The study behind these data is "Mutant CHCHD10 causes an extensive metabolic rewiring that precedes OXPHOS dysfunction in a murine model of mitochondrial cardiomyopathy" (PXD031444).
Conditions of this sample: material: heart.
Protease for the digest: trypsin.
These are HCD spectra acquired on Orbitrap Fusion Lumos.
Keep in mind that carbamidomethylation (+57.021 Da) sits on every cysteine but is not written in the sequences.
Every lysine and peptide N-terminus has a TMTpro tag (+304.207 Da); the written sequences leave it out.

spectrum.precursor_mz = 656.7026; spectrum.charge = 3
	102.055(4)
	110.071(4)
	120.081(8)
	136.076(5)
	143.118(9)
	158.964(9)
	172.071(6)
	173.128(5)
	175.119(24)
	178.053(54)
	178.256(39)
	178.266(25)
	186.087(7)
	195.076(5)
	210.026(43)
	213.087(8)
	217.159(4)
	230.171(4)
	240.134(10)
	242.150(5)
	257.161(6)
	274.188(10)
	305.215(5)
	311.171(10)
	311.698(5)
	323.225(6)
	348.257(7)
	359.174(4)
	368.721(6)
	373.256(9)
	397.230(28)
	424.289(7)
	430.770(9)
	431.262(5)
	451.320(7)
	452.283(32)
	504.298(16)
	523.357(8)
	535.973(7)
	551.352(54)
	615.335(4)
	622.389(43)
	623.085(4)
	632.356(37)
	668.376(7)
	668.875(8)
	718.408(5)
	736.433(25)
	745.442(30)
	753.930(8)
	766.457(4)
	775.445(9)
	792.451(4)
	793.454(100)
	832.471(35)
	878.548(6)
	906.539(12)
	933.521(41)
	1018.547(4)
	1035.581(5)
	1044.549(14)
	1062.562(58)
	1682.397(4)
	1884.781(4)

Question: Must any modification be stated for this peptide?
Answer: The answer is no.

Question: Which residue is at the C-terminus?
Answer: The residue is arginine (R).

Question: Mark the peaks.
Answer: 793.454 = b5+, 1062.562 = y9+, 551.352 = b2+, 622.389 = b3+, 933.521 = y8+, 632.356 = y5+, 832.471 = y7+, 452.283 = b1+, 745.442 = y6+, 736.433 = b4+, 175.119 = y1+, 504.298 = y4+, 1044.549 = y9-H2O+, 906.539 = b6+, 274.188 = y2+, 373.256 = y3+, 775.445 = b5-H2O+, 120.081 = immonium F, 523.357 = a2+, 186.087 = internal AN, 424.289 = a1+, 878.548 = a6+, 257.161 = y2-NH3+, 172.071 = internal NG, 1035.581 = b7+, 242.150 = internal IQ, 305.215 = whole tag, 359.174 = internal QMV, 1018.547 = b7-NH3+, 615.335 = y5-NH3+, 102.055 = immonium E

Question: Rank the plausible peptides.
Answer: FVANGIETSIQMVVR
Estimated confidence: 99%
Other candidates: none

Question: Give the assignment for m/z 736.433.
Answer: The ion observed at m/z 736.433 is b4+. It represents the first 4 residues (FVAN), charge 1+.

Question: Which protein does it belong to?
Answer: Obscurin (Obscn, A2AAJ9), residues 682 to 696.

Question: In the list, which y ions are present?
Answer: y1, y2, y3, y4, y5, y6, y7, y8 and y9.

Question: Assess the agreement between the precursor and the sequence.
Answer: The expected m/z is 656.7018, making the error +1.3 ppm.